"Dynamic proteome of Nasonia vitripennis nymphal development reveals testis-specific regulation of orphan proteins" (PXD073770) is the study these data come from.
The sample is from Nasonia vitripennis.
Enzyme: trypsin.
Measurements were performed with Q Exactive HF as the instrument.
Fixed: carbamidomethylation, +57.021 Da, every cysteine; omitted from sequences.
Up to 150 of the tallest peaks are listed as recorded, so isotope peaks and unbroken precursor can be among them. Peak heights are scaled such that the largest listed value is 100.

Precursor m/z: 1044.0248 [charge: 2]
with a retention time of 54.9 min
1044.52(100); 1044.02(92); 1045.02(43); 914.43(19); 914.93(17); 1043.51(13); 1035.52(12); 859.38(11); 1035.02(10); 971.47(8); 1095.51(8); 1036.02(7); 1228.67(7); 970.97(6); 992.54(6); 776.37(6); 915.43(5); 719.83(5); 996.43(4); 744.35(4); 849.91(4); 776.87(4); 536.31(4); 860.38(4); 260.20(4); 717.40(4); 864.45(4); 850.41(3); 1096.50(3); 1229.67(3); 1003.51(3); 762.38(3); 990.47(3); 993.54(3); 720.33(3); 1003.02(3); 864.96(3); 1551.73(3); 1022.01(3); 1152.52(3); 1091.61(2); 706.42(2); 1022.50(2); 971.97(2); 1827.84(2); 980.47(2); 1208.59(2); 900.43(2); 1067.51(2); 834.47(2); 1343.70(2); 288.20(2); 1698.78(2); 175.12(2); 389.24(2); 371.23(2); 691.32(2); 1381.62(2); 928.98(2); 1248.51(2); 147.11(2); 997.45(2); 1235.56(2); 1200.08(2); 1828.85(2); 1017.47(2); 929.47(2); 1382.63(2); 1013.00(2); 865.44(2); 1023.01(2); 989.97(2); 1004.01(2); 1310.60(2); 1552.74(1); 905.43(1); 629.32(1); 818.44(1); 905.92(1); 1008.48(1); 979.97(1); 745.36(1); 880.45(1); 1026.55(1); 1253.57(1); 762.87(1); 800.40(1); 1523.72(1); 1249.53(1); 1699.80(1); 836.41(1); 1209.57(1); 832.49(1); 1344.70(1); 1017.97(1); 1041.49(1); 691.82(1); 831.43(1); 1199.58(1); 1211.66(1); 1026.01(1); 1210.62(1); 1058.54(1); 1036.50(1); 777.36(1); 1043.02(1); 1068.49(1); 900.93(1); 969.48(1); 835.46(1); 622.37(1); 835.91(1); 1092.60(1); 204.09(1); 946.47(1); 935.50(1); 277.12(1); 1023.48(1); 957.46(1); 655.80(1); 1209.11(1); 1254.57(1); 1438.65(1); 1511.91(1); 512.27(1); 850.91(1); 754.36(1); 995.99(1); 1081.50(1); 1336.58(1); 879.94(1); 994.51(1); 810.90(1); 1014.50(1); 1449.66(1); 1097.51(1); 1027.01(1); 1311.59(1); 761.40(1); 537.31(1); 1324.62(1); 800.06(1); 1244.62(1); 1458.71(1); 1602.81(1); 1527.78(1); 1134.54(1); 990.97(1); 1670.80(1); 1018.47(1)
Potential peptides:
- TEELRDDHVGTGAGLFEIK, probability 0.99
PTMs: none
Molecular formula: C90H143N25O32
Calculated mass: 2086.0331 Da
Error: +0.9 ppm
Explained intensity: 81%
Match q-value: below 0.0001
Protein match: T-complex protein 1 subunit gamma (A0A7M6UMW5)
Position in protein: 338-356
Protein's organism: Nasonia vitripennis
Order not fixed by the main ion series: T1-E2, L4-R5
Peak labels: p(2+)+i 1044.52 | p(2+) 1044.02 | p(2+)+2i 1045.02 | b17(2+) 914.43 | b17(2+)+i 914.93 | p-H2O(2+)+i 1035.52 | b7 859.38 | p-H2O(2+) 1035.02 | b18(2+)+i 971.47 | b9 1095.51 | p-H2O(2+)+2i 1036.02 | y12 1228.67 | b18(2+) 970.97 | y10 992.54 | b15(2+) 776.37 | b17(2+)+2i 915.43 | b14(2+) 719.83 | b8 996.43 | b6 744.35 | b16(2+) 849.91 | b15(2+)+i 776.87 | y4 536.31 | b7+i 860.38 | y2 260.20 | y16(2+) 864.45 | b16(2+)+i 850.41 | b9+i 1096.50 | y12+i 1229.67 | y10+i 993.54 | b14(2+)+i 720.33 | y16(2+)+i 864.96 | b15 1551.73 | b10 1152.52 | y11 1091.61 | y6 706.42 | b18(2+)+2i 971.97 | b17 1827.84 | a9 1067.51 | y8 834.47 | y13 1343.70 | b16 1698.78 | y3 389.24 | y3-H2O 371.23 | b13(2+) 691.32 | b13 1381.62 | y17(2+) 928.98 | y1 147.11 | b8+i 997.45 | b11-H2O 1235.56 | b17+i 1828.85 | b13+i 1382.63 | b12 1310.60 | b15+i 1552.74 | b17-H2O(2+) 905.43 | b5 629.32 | b17-H2O(2+)+i 905.92 | b6+i 745.36 | b11 1253.57 | b16+i 1699.80 | y13+i 1344.70 | b13(2+)+i 691.82 | y11+i 1092.60 | y9 935.50 | int(FE) 277.12 | b12(2+) 655.80 | b11+i 1254.57 | b14 1438.65 | b16(2+)+2i 850.91 | b9+2i 1097.51 | b12+i 1311.59 | y4+i 537.31 | y14 1458.71